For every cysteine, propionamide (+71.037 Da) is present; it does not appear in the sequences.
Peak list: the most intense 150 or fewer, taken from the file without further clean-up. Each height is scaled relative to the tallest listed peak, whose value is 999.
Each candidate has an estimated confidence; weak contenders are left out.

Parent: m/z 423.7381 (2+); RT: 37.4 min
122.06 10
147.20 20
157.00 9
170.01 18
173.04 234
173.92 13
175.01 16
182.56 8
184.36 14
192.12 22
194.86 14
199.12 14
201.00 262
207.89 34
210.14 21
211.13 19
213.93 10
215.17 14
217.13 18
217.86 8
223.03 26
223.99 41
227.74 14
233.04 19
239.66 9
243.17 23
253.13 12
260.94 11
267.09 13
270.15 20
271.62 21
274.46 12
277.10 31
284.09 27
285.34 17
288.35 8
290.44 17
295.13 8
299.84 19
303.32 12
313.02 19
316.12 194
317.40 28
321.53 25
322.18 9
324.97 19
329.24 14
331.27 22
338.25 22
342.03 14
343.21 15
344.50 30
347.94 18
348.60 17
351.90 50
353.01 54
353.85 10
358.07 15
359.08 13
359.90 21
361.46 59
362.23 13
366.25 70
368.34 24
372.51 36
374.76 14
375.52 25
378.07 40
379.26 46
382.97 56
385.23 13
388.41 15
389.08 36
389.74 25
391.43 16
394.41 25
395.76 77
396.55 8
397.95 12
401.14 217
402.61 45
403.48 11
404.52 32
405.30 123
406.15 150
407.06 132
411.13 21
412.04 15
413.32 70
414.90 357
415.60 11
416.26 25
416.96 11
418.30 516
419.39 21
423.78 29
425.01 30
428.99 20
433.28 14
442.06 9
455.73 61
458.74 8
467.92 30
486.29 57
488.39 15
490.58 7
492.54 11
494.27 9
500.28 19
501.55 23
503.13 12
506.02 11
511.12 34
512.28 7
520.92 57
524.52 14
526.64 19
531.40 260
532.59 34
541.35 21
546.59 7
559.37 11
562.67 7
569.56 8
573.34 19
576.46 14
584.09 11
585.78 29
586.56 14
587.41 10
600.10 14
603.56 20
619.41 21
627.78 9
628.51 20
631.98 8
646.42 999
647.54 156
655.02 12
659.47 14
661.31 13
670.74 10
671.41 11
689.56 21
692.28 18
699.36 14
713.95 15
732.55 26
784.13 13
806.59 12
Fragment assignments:
ion	m/z
y4	418.30
y5 +I	531.40
y6 +D	646.42
b3 +SLD	316.12
b5 +IG	486.29
a2	173.04
b2 or y4-18^2+	201.00
parent-18^2+	414.90
y4 isotope	419.39
y5 isotope	532.59
y6 isotope	647.54
Top candidate: SLDIGSVR, 0.99
PTMs: none; Calculated mass: 845.4607 Da; Matched intensity: 48%; Bond coverage: 4 of 7; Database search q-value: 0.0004; Species: Eubacterium maltosivorans; Neutral mass: 845.462 Da; Stretches of unproven order: S1-L2, S6-R8

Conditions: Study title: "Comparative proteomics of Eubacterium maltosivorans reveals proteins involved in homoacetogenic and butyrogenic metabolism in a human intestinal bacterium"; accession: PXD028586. Organism of origin: Eubacterium maltosivorans. The sample: material: cells; time: late exponential phase. Cleavage enzyme: trypsin. How were the spectra acquired? On LTQ Orbitrap, using CID. Fragment tolerance: 0.5 m/z.